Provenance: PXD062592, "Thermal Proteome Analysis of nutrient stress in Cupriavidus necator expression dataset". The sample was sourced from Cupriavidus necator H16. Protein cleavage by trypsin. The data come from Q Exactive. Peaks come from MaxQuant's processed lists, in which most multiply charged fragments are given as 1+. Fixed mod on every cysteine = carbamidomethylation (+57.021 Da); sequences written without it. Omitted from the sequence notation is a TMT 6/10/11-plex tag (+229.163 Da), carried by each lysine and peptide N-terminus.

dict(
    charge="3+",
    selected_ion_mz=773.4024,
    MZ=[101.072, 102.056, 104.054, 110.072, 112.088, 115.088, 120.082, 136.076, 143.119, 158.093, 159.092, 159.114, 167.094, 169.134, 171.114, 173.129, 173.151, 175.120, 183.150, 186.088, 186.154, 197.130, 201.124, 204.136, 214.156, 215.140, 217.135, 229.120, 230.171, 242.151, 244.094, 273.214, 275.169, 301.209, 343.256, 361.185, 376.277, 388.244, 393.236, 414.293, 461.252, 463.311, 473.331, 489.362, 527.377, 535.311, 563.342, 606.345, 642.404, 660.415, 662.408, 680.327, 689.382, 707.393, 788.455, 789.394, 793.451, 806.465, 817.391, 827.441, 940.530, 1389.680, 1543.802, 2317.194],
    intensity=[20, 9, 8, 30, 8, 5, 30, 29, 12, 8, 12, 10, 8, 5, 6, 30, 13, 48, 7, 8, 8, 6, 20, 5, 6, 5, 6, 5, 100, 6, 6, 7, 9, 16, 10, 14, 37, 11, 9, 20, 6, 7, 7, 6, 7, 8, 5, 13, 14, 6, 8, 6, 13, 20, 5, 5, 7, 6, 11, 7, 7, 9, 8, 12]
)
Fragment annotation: intact tag = 230.17; y_1 = 175.12; imm. F = 120.08; imm. Y = 136.08; imm. Q = 101.07; b_5 = 707.39; b_1 = 301.21; b_5-18 = 689.38; b_4 = 606.35; b_2 = 388.24; y_1-17 = 158.09; b_3 = 535.31; imm. R-17 = 112.09; a_1 = 273.21; y_6 = 827.44; y_7 = 940.53; b_6 = 806.47; b_6-18 = 788.46
Ranked matches:
* ASFATVQDGSGQIQFYITR (high, 99%)
Error: -2.2 ppm
Bonds covered: 9 of 18
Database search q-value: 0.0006
Species: Cupriavidus necator